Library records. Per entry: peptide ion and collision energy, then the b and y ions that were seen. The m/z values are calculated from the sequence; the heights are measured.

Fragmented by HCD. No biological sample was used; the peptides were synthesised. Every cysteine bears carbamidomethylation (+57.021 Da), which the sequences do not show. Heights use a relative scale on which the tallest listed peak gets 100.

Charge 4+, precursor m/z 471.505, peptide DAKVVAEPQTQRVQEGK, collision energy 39
147.1128 100 y1
187.0713 12 b2
204.1343 49 y2
315.1663 36 b3
333.1768 14 y3
390.8790 8 y10^3
414.2347 55 b4
473.2592 45 y8^2
513.3031 29 b5
520.2745 12 b10^2
537.2885 21 y9^2
584.3402 26 b6
585.8149 30 y10^2
844.4636 8 y7
945.5112 26 y8
1073.5698 10 y9

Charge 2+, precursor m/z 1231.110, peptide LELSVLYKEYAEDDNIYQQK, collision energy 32
147.1128 9 y1
243.1339 66 b2
275.1714 41 y2
356.2180 37 b3
403.2299 34 y3
443.2500 16 b4
542.3184 54 b5
566.2933 100 y4
655.4025 13 b6
679.3774 10 y5
793.4203 41 y6
818.4658 10 b7
908.4472 32 y7
948.4673 11 b16^2
960.4547 10 y15^2
1023.4742 11 y8
1075.6034 37 b9
1152.5167 24 y9
1223.5538 46 y10
1238.6667 14 b10
1386.6172 31 y11
1515.6598 13 y12
1643.7548 12 y13

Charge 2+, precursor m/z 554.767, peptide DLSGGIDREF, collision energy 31
166.0863 4 y1
229.1183 37 b2
295.1288 1 y2
316.1503 6 b3
340.1741 1 y5^2
368.6848 1 y6^2
373.1718 1 b4
397.1956 1 y7^2
430.1932 4 b5
440.7116 3 y8^2
451.2299 12 y3
543.2773 1 b6
566.2569 27 y4
679.3409 10 y5
736.3624 25 y6
793.3839 48 y7
814.4053 2 b8
880.4159 100 y8
943.4479 2 b9
993.5000 1 y9

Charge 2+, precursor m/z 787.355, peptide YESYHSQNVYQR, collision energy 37
175.1190 16 y1
293.1132 33 b2
303.1775 5 y2
380.1452 17 b3
466.2408 15 y3
516.2545 20 y8^2
565.3093 7 y4
597.7861 3 y9^2
641.3022 6 y10^2
679.3522 14 y5
680.2675 6 b5
705.8235 2 y11^2
807.4108 24 y6
894.4428 100 y7
1009.4010 2 b8
1031.5017 42 y8
1194.5651 7 y9
1281.5970 17 y10
1410.6396 3 y11

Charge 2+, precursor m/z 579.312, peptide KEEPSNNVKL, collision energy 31
260.1969 100 y2
387.1874 31 b3
400.1827 11 b7^2
571.2722 37 b5
685.3151 15 b6
771.4359 50 y7
799.3581 39 b7
898.4265 64 b8
900.4785 22 y8
1029.5211 20 y9

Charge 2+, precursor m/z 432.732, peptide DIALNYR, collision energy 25
175.1190 2 y1
229.1183 21 b2
283.1583 1 y4^2
300.1554 8 b3
318.6768 1 y5^2
338.1823 2 y2
375.2189 1 y6^2
413.2395 1 b4
452.2252 14 y3
565.3093 22 y4
636.3464 100 y5

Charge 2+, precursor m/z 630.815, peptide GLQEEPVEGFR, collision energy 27
171.1128 12 b2
175.1190 5 y1
299.1714 15 b3
322.1874 1 y2
352.6899 13 y6^2
379.2088 12 y3
428.2140 11 b4
508.2514 9 y4
545.7618 11 y9^2
557.2566 8 b5
607.3198 3 y5
704.3726 100 y6
753.3777 1 b7
833.4152 29 y7
962.4578 46 y8
1090.5164 9 y9

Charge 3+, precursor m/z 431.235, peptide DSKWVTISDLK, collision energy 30
147.1128 39 y1
203.0663 11 b2
260.1969 77 y2
331.1612 12 b3
359.1819 2 b6^2
375.2238 15 y3
462.2558 100 y4
517.2405 32 b4
575.3399 61 y5
588.8348 2 y10^2
616.3090 22 b5
676.3876 43 y6
717.3566 13 b6

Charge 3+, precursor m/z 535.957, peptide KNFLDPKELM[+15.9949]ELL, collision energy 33
132.1019 100 y1
245.1860 36 y2
374.2286 7 y3
390.2136 12 b3
503.2976 19 b4
543.3031 24 b9^2
616.8208 16 b10^2
618.3246 87 b5
681.3421 62 b11^2
737.8842 11 b12^2
972.5149 6 b8

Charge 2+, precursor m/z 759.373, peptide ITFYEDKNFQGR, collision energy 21
175.1190 6 y1
215.1390 17 b2
232.1404 12 y2
360.1990 6 y3
362.2074 9 b3
507.2674 9 y4
578.7727 28 y9^2
579.7769 4 b9^2
621.3104 28 y5
652.3069 100 y10^2
654.3134 7 b5
702.8307 54 y11^2
749.4053 36 y6
769.3403 22 b6
864.4323 29 y7
897.4352 5 b7
993.4749 33 y8
1156.5382 24 y9
1158.5466 4 b9
1286.6052 5 b10
1303.6066 16 y10

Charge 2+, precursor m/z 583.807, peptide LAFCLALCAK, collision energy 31
147.1128 7 y1
185.1284 49 b2
218.1499 8 y2
332.1969 9 b3
378.1806 38 y3
418.2119 16 y7^2
491.2646 34 y4
491.7461 35 y8^2
492.2275 16 b4
562.3018 68 y5
605.3116 2 b5
675.3858 100 y6
835.4164 83 y7
982.4849 78 y8
1053.5220 27 y9

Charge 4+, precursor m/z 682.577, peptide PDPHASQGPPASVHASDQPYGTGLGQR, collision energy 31
175.1190 8 y1
213.0870 8 b2
310.1397 4 b3
316.1797 5 y6^2
360.1990 21 y3
395.6776 6 b8^2
444.2039 8 b9^2
447.1987 7 b4
473.2831 7 y4
474.7485 22 y9^2
518.2358 6 b5
528.2489 3 b11^2
530.3045 36 y5
551.2535 7 b17^3
593.9397 15 b18^3
621.2991 8 b13^2
631.3522 19 y6
688.3737 100 y7
689.8286 4 b14^2
725.3471 8 b15^2
733.3264 6 b7
733.3348 6 b22^3
790.3478 15 b8
826.3766 16 b17^2
836.9055 4 y16^2
851.4370 23 y8
877.4163 5 y26^3
890.4059 75 b18^2
948.4897 18 y9
1020.4639 4 b20^2